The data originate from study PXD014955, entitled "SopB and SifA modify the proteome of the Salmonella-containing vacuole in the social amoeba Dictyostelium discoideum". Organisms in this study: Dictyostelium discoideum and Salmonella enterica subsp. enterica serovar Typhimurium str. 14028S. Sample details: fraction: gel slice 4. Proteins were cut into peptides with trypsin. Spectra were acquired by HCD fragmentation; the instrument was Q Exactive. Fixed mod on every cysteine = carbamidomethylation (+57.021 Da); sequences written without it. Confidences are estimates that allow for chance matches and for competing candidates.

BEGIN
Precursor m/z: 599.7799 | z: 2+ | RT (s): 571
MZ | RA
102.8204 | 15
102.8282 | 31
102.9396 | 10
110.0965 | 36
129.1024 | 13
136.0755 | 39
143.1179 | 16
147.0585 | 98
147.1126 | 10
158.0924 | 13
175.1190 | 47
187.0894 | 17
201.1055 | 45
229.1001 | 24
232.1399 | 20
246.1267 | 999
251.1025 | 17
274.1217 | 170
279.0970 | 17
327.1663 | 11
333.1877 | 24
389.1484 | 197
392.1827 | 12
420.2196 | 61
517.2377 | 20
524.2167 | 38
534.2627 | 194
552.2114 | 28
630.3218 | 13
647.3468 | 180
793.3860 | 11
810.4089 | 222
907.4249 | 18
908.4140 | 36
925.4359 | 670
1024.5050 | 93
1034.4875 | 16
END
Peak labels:
  175.1190 y1+
  232.1399 y2+
  333.1877 y3+
  420.2196 y4+
  534.2627 y5+
  647.3468 y6+
  810.4089 y7+
  925.4359 y8+
  1024.5050 y9+
  274.1217 b2+
  389.1484 b3+
  552.2114 b4+
  158.0924 y1-NH3+
  517.2377 y5-NH3+
  630.3218 y6-NH3+
  793.3860 y7-NH3+
  907.4249 y8-H2O+
  908.4140 y8-NH3+
  147.0585 a1+
  246.1267 a2+
  524.2167 a4+
  251.1025 int. DY-CO
  279.0970 int. DY
  392.1827 int. DYL
  136.0755 immonium Y
Peptide: (carb)-MVDYLNSTGR
Confidence in the match: 85%
Also possible: none of these, 15%
Elemental formula: C49H79N15O18S
Theoretical neutral mass: 1197.5448 Da
Precursor mass error: +0.4 ppm
Matched intensity: 93%
Protein's organism: Dictyostelium discoideum